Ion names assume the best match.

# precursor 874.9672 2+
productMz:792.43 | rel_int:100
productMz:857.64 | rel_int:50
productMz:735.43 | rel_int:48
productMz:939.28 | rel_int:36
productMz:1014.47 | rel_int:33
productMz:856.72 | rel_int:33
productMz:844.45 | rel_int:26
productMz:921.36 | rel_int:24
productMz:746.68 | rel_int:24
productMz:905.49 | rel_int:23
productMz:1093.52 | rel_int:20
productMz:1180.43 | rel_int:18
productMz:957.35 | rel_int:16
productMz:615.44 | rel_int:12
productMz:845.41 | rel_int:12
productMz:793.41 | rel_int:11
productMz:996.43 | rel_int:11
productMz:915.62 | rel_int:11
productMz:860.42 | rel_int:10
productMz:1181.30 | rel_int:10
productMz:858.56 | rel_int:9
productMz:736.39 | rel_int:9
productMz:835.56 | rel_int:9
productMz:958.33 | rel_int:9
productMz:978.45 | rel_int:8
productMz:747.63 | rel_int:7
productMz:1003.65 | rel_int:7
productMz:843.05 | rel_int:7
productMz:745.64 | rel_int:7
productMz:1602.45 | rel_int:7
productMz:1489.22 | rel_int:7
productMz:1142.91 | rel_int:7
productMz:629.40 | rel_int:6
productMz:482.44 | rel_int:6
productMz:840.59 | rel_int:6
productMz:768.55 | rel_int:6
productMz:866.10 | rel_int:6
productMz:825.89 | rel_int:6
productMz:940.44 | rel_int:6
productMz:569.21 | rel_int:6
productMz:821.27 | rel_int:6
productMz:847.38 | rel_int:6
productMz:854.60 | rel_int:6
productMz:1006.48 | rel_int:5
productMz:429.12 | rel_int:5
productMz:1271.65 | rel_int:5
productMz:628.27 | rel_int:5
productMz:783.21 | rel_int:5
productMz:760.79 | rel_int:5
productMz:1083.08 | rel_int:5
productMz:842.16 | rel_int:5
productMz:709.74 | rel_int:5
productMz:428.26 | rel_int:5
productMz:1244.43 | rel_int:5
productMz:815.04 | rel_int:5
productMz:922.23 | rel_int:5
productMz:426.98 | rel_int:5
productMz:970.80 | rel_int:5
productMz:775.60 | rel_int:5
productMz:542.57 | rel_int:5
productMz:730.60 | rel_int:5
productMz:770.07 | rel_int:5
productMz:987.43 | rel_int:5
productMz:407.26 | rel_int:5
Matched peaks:
407.26,y3
428.26,a5
569.21,b6
628.27,a7
735.43,y6
736.39,y6 13C
792.43,y7
793.41,y7 13C
844.45,b9
845.41,b9 13C
866.10,p-H2O++
905.49,y8
957.35,b10
958.33,b10 13C
996.43,b11-H2O
1006.48,y9
1014.47,b11
1093.52,y10
1180.43,y11
1181.30,y11 13C
1271.65,b13
Potential peptides:
1. VVSGLISSTLGPC[Carbamidomethyl]AM[Oxidation]LK | confident, 99%
Modified residues: carbamidomethylation on C13 and oxidation on M15; Elemental formula: C75H133N19O24S2; Monoisotopic mass: 1747.9212 Da; Mass error: -0.8 ppm; Cleavages seen: 8 of 16; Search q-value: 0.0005; Organism: Trypanosoma brucei

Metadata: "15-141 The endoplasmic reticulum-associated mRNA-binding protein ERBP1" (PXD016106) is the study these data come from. The sample analysed here came from Trypanosoma brucei. Recorded for this sample: material: bloodstream-form cells, affinity-purified protein complexes; extract: tandem affinity purification eluate. The sample was digested using trypsin. MS instrument: LTQ Orbitrap | fragmentation: CID. Fragment m/z values are accurate only to about 0.5.